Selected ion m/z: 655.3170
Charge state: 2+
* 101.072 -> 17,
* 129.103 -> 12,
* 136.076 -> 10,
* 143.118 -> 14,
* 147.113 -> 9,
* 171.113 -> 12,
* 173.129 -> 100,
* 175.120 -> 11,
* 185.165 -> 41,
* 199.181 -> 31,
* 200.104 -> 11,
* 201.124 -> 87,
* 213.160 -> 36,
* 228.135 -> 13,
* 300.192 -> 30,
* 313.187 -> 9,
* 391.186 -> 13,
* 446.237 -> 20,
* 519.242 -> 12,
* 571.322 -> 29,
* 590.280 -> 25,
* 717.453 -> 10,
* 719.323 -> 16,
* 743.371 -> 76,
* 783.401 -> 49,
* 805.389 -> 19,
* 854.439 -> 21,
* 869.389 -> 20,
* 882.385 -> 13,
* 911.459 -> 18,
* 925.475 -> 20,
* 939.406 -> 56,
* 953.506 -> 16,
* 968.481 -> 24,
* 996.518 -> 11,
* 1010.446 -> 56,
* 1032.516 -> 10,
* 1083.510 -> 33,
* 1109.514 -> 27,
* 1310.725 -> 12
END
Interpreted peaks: [(101.072, "immonium Q"), (129.103, "y1-H2O"), (136.076, "immonium Y"), (143.118, "internal VA-CO"), (147.113, "y1"), (171.113, "internal VA"), (173.129, "a2"), (185.165, "internal IV-CO"), (200.104, "internal AQ"), (201.124, "b2"), (213.160, "internal IV"), (228.135, "internal VAG"), (300.192, "b3"), (391.186, "y3"), (519.242, "y4"), (590.280, "y5"), (719.323, "y6"), (882.385, "y7"), (939.406, "y8"), (1010.446, "y9"), (1109.514, "y10")]
Putative IDs:
1) SIVAGYEAQDEK (prob. 0.99)
Elemental formula: C56H88N14O22
Theoretical neutral mass: 1308.6198 Da
Backbone bonds with an ion: 9 of 11
Source protein: DNA-directed RNA polymerase subunit beta' (rpoC, A0ABY3Z3N9)
Residues: 739-750
Species: Streptomyces rimosus
Precursor neutral mass: 1308.619 Da

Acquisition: organism=Streptomyces rimosus subsp. rimosus. Conditions of this sample: material: cells. The protease used was trypsin. MS used: Q Exactive HF. Multiply charged fragments may be listed at their singly charged m/z, since the data were charge-deconvoluted.